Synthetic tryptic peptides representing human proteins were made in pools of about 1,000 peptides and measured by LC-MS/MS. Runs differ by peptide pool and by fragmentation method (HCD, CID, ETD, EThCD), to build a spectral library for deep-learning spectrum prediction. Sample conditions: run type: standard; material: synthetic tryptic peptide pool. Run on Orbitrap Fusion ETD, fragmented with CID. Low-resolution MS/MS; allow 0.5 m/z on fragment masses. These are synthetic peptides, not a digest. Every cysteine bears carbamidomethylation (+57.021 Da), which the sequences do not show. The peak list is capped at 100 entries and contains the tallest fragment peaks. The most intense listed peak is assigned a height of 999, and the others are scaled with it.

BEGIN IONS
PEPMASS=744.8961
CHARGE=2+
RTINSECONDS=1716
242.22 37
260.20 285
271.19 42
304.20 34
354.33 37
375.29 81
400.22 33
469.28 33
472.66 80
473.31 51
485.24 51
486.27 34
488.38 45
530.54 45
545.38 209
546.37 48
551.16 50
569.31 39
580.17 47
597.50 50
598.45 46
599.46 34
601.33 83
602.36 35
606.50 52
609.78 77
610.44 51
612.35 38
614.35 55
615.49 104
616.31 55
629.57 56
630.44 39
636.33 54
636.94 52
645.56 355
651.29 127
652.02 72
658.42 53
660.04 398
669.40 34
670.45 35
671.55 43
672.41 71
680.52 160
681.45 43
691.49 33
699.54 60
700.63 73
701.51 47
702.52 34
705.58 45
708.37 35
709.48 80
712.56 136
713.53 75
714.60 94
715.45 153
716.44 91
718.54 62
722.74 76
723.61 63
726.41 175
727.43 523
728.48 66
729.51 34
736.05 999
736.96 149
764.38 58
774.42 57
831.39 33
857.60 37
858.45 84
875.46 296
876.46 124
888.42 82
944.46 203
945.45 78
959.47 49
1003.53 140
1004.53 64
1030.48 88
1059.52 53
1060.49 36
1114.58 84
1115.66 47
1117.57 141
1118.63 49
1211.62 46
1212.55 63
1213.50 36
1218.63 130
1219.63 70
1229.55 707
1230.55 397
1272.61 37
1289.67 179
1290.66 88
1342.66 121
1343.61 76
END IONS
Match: AQATNKCGLGLDLK
Est. probability: 99%
PTMs: only the fixed ones; Molecular formula: C62H109N19O21S; Calculated mass: 1487.7766 Da; Precursor mass error: +0.7 ppm; Matched intensity: 59%; Cleavages seen: 13 of 13; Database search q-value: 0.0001; Observed mass: 1487.778 Da; Residues the ladder does not order: none
Fragment assignments: 242.22 y(2)-H2O+; 260.20 y(2)+; 271.19 b(3)+; 375.29 y(3)+; 469.28 b(5)-NH3+; 488.38 y(4)+; 545.38 y(5)+; 546.37 y(5)+ isotope; 609.78 y(11)++; 614.35 b(6)+; 615.49 b(12)++; 645.56 y(12)++; 658.42 y(6)+; 709.48 y(13)++; 715.45 y(7)+; 716.44 y(7)+ isotope; 736.05 precursor-H2O++; 774.42 b(7)+; 831.39 b(8)+; 858.45 y(8)-NH3+; 875.46 y(8)+; 876.46 y(8)+ isotope; 944.46 b(9)+; 945.45 b(9)+ isotope; 1003.53 y(9)+; 1004.53 y(9)+ isotope; 1114.58 b(11)+; 1115.66 b(11)+ isotope; 1117.57 y(10)+; 1118.63 y(10)+ isotope; 1211.62 b(12)-H2O+; 1212.55 b(12)-NH3+; 1213.50 b(12)-NH3+ isotope; 1218.63 y(11)+; 1219.63 y(11)+ isotope; 1229.55 b(12)+; 1230.55 b(12)+ isotope; 1272.61 y(12)-NH3+; 1289.67 y(12)+; 1290.66 y(12)+ isotope; 1342.66 b(13)+; 1343.61 b(13)+ isotope